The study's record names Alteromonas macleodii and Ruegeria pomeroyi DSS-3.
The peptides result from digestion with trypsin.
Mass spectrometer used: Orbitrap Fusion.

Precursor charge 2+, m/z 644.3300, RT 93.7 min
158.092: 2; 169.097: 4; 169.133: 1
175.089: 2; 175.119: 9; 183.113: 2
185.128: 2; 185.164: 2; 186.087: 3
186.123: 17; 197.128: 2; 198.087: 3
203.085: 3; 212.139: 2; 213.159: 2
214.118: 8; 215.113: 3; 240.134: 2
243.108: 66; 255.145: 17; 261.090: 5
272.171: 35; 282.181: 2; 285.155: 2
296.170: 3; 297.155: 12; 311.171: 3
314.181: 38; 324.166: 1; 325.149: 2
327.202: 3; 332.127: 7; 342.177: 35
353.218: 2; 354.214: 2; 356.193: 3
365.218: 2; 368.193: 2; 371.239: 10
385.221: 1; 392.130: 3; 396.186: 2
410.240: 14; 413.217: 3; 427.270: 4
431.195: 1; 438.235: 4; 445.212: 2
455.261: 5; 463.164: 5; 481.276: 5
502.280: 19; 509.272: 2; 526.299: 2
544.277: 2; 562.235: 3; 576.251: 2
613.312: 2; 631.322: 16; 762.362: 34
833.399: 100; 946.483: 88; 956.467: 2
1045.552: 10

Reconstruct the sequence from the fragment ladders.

The precursor m/z of 644.3300 at charge 2+ translates to a neutral mass of 1286.645 Da.

In the y series, reading runs from the C-terminus and begins at water plus a proton (19.018):
y1 175.119: +156.101 = R
y2 272.171: +97.052 = P
y3 371.239: +99.068 = V
y4 502.280: +131.041 = M
y5 631.322: +129.042 = E
y6 762.362: +131.040 = M
y7 833.399: +71.037 = A
y8 946.483: +113.084 = L/I
y9 1045.552: +99.069 = V
From the last y ion to the intact peptide (MH+): 242.10 = a gap consistent with N + Q

In the b series, reading runs from the N-terminus and begins at a proton (1.007):
b 243.108: +242.101 = a gap consistent with N + Q
b 342.177: +99.069 = V
b 455.261: +113.084 = L/I
b 526.299: +71.038 = A

That gives [gap 242.101]VLAMEMVPR; these steps do not settle the rest. I and L are not distinguished.

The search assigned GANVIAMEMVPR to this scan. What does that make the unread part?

- GAN: calculated 242.102, observed 242.101
The whole peptide comes to 1286.648 Da, against 1286.645 measured.

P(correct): 0.99
What each peak is:
y_1+ +R: 175.12
y_2+ +P: 272.17
y_3+ +V: 371.24
y_4+ +M: 502.28
y_5+ +E: 631.32
y_6+ +M: 762.36
y_7+ +A: 833.40
y_8+ +I: 946.48
y_9+ +V: 1045.55
b_3+ +GAN: 243.11
b_4+ +V: 342.18
b_5+ +I: 455.26
b_6+ +A: 526.30
y_1-NH3+: 158.09
y_2-NH3+: 255.15
y_3-NH3+: 354.21
y_5-H2O+: 613.31
b_4-H2O+: 324.17
b_4-NH3+: 325.15
b_5-NH3+: 438.24
b_6-NH3+: 509.27
a_3+: 215.11
a_4+: 314.18
internal VP-CO: 169.13
internal AM-CO: 175.09
internal IA: 185.13
internal VI-CO: 185.16
internal AN: 186.09
internal NV-CO: 186.12
internal VP: 197.13
internal AM: 203.09
internal VI: 213.16
internal NV: 214.12
internal ME: 261.09
internal ANV: 285.16
internal NVI: 327.20
internal AME: 332.13
internal MEM: 392.13
internal IAME: 445.21
internal AMEM: 463.16